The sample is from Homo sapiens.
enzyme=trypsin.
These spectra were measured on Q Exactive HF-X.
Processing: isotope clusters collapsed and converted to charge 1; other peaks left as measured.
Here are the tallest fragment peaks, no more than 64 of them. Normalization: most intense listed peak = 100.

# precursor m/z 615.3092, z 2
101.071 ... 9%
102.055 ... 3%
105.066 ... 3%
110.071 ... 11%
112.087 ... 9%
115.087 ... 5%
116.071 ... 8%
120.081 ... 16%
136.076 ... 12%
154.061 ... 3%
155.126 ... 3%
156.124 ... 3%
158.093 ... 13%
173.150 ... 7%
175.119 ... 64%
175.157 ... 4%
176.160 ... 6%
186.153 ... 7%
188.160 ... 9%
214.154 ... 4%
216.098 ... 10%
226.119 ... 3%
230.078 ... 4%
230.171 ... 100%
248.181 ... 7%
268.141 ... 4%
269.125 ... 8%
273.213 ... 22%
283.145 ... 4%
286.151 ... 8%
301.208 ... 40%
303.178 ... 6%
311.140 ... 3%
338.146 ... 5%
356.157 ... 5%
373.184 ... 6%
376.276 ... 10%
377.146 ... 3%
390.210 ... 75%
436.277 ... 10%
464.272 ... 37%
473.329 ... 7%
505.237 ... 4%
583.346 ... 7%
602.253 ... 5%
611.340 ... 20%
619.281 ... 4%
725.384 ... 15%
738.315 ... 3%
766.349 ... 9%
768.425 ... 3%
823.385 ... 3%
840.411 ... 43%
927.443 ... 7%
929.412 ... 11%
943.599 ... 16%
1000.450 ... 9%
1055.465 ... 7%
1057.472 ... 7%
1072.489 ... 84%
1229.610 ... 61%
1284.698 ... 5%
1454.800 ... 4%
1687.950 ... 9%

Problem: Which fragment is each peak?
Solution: y1 175.12, y2 303.18, y3 390.21, y4 505.24, y5 619.28, y6 766.35, y7 929.41, b1 301.21, b2 464.27, b3 611.34, b4 725.38, b5 840.41, b6 927.44, y1-NH3 158.09, y2-NH3 286.15, y3-NH3 373.18, y5-NH3 602.25, b5-NH3 823.39, a1 273.21, a2 436.28, a3 583.35, precursor 1229.61, internal-SQ 216.10, internal-ND 230.08, internal-YF-CO 283.15, internal-YF 311.14, internal-FND 377.15, imm Q 101.07, imm R-NH3 112.09, imm F 120.08, imm Y 136.08, whole tag 230.17

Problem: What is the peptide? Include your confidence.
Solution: [+229.1629]-AYFNDSQR [confident]

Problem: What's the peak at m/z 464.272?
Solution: At m/z 464.272 the ion is b2, which denotes the first 2 residues (AY), charge 1+.